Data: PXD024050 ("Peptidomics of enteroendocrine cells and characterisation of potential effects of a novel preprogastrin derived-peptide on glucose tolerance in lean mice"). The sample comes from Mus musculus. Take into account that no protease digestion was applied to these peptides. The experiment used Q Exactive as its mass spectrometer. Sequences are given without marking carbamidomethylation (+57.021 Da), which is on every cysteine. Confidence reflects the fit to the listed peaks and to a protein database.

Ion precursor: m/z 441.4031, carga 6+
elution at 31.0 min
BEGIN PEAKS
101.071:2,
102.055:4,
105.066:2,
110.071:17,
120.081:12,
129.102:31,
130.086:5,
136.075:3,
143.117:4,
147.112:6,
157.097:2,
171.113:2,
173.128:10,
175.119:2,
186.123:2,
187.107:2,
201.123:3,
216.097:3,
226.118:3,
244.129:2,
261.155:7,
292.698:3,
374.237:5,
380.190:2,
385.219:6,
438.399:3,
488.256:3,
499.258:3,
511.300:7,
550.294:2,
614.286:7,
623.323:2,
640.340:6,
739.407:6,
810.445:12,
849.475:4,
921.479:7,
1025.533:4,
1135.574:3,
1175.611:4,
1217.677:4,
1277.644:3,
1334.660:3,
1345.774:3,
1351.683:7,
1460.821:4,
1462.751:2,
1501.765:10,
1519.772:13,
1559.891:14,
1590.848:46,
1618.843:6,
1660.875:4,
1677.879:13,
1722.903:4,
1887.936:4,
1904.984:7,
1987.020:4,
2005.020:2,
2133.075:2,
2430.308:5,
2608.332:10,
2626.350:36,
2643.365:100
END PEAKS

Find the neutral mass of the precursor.
That works out to 2642.375 Da: (m/z − 1.00728) × 6.

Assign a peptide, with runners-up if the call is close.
{"LRDNDKTRFMGKGVSQAVEHINK": 0.99}

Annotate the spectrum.
  2643.365 precursor
  1590.848 a14
  129.102 y1-18
  110.071 imm. H
  1519.772 b13
  810.445 y7
  120.081 imm. F
  1501.765 b13-18
  511.300 y4
  1904.984 b17
  921.479 y8-17
  614.286 b5
  261.155 y2
  147.112 y1
  739.407 y6
  1618.843 b14
  640.340 y5
  385.219 b3
  374.237 y3
  130.086 y1-17
  1987.020 b18-17
  1025.533 y9
  1887.936 b17-17
  102.055 imm. E
  1135.574 b20^2
  488.256 b12^3
  499.258 b4
  1277.644 b10
  1334.660 b11
  438.399 precursor-18^6
  101.071 imm. Q
  380.190 internal EHI
  1462.751 b12
  2133.075 b19
  244.129 y2-17

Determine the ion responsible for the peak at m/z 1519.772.
The ion b13 gives the peak at m/z 1519.772; it corresponds to the first 13 residues (LRDNDKTRFMGKG), charge 1+.

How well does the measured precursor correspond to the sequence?
The error is +1.4 ppm, given a calculated m/z of 441.4025.

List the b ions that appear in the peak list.
b3, b4, b5, b10, b11, b12, b13, b14, b17, b19 and b20.

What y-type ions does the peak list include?
y1, y2, y3, y4, y5, y6, y7 and y9.